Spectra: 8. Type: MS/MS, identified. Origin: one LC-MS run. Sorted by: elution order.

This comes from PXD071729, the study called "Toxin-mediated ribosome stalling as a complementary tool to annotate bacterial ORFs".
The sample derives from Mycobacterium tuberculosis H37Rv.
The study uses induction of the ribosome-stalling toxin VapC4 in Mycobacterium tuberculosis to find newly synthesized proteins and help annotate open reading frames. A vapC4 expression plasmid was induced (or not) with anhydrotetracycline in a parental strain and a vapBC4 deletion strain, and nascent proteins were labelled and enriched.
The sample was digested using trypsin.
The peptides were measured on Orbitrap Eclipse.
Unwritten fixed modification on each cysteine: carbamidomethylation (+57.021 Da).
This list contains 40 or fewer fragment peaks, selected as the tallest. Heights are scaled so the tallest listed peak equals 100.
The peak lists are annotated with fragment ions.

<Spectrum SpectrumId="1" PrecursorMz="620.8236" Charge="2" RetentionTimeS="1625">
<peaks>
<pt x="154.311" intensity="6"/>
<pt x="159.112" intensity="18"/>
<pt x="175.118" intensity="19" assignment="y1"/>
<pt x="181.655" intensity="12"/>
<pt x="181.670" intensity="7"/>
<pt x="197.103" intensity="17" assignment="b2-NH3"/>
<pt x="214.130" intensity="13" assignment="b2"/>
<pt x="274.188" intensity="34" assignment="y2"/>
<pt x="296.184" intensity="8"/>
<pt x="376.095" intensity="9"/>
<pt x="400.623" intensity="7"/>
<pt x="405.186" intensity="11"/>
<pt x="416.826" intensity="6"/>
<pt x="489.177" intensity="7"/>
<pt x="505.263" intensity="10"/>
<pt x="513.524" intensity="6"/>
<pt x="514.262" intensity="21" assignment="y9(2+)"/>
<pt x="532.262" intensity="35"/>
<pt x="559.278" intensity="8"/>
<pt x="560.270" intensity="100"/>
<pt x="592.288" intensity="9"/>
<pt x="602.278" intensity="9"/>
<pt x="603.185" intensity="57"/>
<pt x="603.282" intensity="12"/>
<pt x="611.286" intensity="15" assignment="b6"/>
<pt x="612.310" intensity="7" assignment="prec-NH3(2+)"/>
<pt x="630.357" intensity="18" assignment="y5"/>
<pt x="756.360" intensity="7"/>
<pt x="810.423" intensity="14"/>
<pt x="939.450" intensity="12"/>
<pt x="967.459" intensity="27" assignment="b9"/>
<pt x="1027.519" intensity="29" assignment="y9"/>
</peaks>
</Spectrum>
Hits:
#1 GRPQGDQVEVR	probable

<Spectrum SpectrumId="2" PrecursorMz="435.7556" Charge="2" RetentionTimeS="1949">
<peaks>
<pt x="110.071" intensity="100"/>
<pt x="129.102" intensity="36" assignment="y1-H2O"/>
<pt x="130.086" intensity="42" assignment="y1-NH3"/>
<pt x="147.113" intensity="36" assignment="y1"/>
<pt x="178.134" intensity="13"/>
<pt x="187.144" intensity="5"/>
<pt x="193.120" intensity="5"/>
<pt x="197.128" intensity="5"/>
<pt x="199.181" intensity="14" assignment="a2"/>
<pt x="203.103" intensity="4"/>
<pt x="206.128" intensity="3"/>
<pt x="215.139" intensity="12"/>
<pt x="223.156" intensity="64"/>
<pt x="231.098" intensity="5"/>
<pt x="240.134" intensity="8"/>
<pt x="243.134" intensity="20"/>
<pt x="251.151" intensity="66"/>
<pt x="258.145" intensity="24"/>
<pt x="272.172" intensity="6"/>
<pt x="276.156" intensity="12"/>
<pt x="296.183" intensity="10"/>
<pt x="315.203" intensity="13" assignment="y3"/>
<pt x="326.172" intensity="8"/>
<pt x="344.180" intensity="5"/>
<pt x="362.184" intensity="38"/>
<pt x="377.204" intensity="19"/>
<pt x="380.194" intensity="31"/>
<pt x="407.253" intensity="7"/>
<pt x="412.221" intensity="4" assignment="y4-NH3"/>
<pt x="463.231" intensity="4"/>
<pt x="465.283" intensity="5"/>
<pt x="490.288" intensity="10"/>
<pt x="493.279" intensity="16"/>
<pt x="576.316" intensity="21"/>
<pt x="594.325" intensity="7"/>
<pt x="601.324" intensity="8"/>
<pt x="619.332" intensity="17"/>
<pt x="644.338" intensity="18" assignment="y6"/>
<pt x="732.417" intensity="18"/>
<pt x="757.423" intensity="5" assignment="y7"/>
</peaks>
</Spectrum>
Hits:
#1 LLTNNPAK	confident
Probable co-eluting peptide: HLELTEK, 2+, precursor 435.24. Ions: 251.151 is b2; 276.156 is y2; 377.204 is y3; 380.194 is b3; 490.288 is y4; 493.279 is b4; 594.325 is b5; 619.332 is y5; 732.417 is y6

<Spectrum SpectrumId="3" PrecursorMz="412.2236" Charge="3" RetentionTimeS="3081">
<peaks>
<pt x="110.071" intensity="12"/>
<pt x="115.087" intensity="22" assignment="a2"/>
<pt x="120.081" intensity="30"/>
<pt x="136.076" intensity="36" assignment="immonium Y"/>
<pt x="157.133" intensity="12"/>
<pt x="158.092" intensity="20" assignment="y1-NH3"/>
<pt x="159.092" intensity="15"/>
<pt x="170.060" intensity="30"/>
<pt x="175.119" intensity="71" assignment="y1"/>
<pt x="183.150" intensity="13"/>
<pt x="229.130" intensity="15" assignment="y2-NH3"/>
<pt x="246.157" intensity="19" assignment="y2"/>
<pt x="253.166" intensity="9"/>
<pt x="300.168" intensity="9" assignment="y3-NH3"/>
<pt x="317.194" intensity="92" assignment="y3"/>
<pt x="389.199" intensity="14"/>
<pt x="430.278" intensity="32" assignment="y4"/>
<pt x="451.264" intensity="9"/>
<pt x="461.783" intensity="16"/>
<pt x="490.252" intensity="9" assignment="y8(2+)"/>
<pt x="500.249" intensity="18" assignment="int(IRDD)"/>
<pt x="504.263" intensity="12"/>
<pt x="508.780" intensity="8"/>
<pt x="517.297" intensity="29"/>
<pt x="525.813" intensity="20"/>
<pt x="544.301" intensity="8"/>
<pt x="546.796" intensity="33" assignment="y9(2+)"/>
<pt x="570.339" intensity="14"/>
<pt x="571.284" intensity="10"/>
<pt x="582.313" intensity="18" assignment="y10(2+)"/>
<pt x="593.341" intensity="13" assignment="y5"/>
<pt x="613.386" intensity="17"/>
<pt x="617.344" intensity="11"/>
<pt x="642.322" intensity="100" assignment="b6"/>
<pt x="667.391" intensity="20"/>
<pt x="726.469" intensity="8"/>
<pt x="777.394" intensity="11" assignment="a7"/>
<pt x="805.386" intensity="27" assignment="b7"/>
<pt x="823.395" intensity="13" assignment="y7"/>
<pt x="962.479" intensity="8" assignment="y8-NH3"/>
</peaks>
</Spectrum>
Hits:
#1 AAIRDDYLAAR	confident

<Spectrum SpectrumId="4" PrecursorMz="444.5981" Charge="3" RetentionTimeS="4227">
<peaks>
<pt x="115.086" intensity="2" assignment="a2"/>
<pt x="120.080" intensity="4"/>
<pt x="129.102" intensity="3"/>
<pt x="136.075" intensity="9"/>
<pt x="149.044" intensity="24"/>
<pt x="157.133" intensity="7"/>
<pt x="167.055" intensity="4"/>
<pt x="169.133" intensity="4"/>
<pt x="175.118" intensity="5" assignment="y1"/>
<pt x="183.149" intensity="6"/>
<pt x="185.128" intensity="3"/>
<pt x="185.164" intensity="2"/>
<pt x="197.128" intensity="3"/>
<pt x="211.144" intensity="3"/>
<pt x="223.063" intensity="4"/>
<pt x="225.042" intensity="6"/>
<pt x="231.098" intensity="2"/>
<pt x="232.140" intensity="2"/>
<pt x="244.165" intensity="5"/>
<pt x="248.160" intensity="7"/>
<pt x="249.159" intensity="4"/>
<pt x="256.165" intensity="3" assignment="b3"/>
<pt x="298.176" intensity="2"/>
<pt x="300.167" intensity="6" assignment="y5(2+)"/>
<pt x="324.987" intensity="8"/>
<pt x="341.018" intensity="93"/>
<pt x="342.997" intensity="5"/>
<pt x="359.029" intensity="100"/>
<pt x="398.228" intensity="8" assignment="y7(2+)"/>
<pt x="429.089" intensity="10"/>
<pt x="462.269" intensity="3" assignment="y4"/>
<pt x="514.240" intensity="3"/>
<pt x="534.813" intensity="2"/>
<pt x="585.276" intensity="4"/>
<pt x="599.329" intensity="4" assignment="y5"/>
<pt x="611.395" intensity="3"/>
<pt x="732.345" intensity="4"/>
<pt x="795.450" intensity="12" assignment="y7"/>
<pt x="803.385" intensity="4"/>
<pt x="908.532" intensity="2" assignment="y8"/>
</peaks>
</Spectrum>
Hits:
#1 AALAPLPVHSLSR	probable
Probable co-eluting peptide: ALLTEAFASHDR, 3+, precursor 444.23. Ions: 185.128 is b2; 514.240 is y4; 585.276 is y5; 732.345 is y6; 803.385 is y7

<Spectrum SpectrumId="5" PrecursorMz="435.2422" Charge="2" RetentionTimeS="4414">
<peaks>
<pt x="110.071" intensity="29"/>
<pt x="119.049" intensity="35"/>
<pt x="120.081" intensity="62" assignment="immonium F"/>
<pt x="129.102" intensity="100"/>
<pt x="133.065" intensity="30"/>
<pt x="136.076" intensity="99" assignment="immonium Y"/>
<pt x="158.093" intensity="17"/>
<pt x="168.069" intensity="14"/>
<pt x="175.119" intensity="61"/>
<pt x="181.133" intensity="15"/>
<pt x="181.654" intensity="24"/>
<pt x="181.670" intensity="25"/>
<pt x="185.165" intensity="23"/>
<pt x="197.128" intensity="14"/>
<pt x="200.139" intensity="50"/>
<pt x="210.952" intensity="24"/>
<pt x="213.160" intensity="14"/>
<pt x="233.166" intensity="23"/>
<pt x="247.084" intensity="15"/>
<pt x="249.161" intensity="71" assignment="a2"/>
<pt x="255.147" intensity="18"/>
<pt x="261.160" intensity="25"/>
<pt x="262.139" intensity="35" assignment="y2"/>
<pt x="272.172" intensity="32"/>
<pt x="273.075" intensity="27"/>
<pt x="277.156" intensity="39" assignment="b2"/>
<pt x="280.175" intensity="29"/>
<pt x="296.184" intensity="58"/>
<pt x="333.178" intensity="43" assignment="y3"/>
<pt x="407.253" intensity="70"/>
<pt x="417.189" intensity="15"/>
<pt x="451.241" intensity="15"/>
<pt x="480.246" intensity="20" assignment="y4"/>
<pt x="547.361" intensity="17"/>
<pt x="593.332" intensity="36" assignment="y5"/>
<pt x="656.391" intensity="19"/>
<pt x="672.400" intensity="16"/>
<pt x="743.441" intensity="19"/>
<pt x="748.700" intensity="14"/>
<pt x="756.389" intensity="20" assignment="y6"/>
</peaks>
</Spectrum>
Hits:
#1 IYLFAKD	confident

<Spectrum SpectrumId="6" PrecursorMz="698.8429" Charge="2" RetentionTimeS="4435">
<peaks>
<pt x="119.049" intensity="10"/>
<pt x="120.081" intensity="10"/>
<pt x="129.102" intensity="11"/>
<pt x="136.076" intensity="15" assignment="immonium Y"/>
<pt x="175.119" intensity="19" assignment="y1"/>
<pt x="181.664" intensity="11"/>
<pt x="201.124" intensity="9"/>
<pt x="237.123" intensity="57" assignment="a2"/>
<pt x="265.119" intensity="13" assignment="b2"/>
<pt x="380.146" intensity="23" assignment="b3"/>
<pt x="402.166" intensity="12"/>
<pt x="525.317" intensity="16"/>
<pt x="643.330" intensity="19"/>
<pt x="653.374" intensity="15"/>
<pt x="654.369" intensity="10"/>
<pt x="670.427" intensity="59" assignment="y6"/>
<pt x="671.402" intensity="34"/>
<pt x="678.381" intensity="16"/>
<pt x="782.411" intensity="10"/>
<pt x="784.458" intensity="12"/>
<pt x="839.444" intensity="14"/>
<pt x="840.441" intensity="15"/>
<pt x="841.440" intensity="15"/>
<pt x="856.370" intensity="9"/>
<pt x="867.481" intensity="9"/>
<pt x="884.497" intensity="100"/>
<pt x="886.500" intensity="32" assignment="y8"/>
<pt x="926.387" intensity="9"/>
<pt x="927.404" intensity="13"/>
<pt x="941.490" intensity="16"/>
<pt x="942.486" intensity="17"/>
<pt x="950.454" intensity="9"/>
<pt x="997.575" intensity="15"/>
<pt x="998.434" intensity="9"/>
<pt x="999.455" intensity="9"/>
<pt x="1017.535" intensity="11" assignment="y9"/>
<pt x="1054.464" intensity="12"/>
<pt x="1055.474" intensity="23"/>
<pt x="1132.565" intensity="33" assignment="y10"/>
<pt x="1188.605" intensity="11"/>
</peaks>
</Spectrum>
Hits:
#1 TYDMTDPTIIAR	probable

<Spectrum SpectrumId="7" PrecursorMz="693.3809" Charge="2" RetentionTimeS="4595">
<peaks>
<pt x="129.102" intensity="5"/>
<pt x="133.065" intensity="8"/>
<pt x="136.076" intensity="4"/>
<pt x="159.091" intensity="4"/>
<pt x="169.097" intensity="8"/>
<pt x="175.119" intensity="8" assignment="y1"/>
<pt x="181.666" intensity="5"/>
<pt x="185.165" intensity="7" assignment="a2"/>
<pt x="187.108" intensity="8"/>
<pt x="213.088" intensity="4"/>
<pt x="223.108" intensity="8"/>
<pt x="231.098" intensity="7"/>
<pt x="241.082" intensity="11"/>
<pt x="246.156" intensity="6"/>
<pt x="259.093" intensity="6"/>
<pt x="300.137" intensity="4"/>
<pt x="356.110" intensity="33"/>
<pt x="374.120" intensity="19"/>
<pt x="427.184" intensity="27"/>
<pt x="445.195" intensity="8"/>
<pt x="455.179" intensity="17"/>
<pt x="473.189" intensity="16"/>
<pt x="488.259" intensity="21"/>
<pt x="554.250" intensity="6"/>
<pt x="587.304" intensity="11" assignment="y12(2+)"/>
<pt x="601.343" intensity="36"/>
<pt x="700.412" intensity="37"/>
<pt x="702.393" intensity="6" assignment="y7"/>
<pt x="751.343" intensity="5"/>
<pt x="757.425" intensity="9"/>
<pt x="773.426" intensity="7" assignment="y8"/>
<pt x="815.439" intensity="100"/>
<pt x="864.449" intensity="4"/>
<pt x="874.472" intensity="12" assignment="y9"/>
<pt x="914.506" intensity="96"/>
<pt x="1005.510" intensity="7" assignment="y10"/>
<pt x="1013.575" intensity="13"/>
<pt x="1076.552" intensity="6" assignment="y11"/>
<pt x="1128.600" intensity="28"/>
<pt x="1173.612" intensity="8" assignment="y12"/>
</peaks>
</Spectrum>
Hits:
#1 VIPAMTAAQAVASR	probable
Probable co-eluting peptide: EEDVVDVINQAR, 2+, precursor 693.85. Ions: 246.156 is y2; 259.093 is b2; 374.120 is b3; 473.189 is b4; 488.259 is y4; 601.343 is y5; 700.412 is y6; 815.439 is y7; 914.506 is y8; 1013.575 is y9; 1128.600 is y10

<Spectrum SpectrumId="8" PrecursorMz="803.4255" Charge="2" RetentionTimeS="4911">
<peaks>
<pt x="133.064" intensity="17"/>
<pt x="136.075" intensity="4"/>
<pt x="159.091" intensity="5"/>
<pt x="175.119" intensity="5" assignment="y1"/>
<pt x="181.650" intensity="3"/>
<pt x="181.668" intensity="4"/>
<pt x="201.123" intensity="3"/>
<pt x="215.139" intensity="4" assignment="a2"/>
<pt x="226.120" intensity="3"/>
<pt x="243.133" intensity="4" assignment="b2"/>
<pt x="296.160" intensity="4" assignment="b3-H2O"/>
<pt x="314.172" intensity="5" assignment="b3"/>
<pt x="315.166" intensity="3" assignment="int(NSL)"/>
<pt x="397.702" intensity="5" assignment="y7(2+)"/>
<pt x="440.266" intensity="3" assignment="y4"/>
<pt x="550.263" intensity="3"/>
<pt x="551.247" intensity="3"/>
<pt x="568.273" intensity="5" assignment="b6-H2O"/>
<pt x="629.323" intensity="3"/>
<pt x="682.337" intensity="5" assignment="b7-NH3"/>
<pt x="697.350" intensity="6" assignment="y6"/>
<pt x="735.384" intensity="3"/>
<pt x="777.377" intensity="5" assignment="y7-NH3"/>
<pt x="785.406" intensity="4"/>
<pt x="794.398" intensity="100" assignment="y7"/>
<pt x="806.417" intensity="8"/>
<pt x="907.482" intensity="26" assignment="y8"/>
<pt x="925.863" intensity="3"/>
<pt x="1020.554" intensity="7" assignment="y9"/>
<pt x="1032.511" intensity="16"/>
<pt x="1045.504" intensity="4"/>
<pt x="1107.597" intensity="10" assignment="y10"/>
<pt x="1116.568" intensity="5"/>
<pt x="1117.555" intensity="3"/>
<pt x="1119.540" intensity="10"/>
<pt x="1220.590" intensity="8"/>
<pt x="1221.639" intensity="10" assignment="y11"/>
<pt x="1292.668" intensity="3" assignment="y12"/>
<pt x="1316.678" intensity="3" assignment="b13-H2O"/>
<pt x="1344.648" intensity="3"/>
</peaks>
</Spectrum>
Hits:
#1 ELAANSLLPPCPAPR	confident
Probable co-eluting peptide: VTWTSPEPFGAGTTR, 2+, precursor 803.90. Ions: 201.123 is b2; 806.417 is y8; 1032.511 is y10; 1045.504 is b9; 1119.540 is y11; 1220.590 is y12